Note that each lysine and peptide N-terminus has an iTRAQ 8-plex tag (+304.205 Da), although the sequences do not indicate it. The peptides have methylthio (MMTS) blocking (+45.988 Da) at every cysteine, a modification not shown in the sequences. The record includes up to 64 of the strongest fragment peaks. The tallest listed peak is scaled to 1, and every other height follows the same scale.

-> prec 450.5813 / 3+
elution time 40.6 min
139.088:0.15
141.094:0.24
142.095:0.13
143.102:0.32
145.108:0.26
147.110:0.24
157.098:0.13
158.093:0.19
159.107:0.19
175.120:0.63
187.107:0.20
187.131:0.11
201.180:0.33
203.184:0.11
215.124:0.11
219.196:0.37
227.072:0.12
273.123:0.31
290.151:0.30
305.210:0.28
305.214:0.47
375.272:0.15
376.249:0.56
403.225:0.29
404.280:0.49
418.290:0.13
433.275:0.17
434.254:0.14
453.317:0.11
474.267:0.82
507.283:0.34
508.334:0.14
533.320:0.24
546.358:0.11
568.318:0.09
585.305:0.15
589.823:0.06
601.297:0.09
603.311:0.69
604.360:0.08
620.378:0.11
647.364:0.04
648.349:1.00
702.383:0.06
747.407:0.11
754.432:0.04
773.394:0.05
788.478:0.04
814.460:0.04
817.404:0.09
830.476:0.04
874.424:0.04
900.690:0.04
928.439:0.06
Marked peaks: 158.09 y1-NH3; 175.12 y1; 273.12 y2-NH3; 290.15 y2; 305.21 whole tag; 403.23 y3; 404.28 b1; 474.27 y4; 533.32 b2; 585.31 y5-H2O; 603.31 y5; 648.35 b3; 702.38 y6; 747.41 b4; 817.40 y7; 928.44 y8-H2O
Top hit: VEDVEALDR
Est. probability: 99%
Close rivals: none in contention
PTMs: only the fixed ones; Theoretical neutral mass: 1348.7141 Da; Explained intensity: 50%; Cleavages seen: 8 of 8; Protein: Glycogen phosphorylase, brain form (PYGB, P11216); Protein positions: 716-724; Precursor neutral mass: 1348.722 Da

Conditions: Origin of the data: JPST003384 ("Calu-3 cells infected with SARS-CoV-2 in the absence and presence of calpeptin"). Sampled organism(s): Homo sapiens. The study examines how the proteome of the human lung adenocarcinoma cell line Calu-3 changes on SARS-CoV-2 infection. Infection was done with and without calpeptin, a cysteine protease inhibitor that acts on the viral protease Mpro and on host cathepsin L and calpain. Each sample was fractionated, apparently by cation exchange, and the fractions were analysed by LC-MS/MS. The proteins underwent trypsin digestion. Data were collected on TripleTOF 5600.